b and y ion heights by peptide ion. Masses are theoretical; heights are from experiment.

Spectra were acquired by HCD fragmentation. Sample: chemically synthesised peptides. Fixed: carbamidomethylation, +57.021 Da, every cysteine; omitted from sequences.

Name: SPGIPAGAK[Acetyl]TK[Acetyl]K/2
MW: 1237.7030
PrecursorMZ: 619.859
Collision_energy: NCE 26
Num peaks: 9
185.092 2 b2
242.114 25 b3
355.198 28 b4
442.764 16 y8^2+
576.343 2 y11^2+
716.430 3 y6
787.467 2 y7
884.520 100 y8
1054.625 3 y10

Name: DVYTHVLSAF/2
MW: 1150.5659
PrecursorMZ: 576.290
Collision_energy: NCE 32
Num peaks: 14
166.086 100 y1
215.103 15 b2
237.123 19 y2
324.155 4 y3
378.166 2 b3
479.214 3 b4
616.273 34 b5
673.367 5 y6
715.341 50 b6
774.414 4 y7
828.425 23 b7
915.457 12 b8
937.478 10 y8
986.494 4 b9

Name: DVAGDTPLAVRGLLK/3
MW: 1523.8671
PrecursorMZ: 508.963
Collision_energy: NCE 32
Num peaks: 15
147.113 27 y1
215.103 58 b2
260.197 16 y2
286.140 7 b3
430.302 4 y4
483.827 80 y9^2+
534.350 40 y10^2+
586.404 7 y5
591.864 11 y11^2+
620.375 36 y12^2+
655.893 100 y13^2+
685.472 13 y6
756.509 20 y7
869.593 11 y8
966.646 60 y9

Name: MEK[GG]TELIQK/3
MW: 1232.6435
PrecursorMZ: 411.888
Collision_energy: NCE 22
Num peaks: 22
147.113 23 y1
194.631 7 y3^2+
251.173 16 y4^2+
252.118 11 b3^2+
261.090 28 b2
275.171 30 y2
302.642 12 b4^2+
366.219 4 y6^2+
367.163 16 b5^2+
388.255 84 y3
423.705 11 b6^2+
480.247 3 b7^2+
487.287 49 y7^2+
501.340 100 y4
503.228 8 b3
551.809 39 y8^2+
604.276 9 b4
630.382 34 y5
731.430 28 y6
733.319 27 b5
846.403 22 b6
959.487 3 b7